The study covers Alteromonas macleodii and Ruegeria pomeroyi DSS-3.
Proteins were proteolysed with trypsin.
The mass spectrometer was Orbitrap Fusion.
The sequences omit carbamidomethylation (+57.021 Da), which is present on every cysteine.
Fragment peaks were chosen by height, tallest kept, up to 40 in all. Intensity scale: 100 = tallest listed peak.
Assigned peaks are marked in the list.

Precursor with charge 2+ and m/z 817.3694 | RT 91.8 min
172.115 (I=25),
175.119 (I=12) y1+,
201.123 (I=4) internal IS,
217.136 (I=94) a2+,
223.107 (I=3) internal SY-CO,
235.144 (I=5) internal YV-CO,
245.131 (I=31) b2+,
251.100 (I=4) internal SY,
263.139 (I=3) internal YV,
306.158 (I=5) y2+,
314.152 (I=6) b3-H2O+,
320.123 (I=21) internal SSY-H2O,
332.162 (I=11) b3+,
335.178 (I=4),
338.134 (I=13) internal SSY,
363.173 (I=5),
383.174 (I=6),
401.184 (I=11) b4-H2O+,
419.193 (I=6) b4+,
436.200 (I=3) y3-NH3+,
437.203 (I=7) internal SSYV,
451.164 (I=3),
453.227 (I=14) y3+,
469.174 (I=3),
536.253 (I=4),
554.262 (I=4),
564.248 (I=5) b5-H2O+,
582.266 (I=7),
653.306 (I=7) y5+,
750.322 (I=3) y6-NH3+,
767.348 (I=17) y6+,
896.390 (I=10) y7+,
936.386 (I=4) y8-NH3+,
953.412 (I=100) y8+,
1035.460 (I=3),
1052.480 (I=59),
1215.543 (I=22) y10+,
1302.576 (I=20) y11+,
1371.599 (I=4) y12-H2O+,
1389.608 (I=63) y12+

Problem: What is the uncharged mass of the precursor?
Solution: 1632.724 Da, from (m/z − 1.00728) × 2.

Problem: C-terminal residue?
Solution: R = arginine.

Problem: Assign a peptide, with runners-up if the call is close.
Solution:
#1 MISSYVGENAEFMR [99%]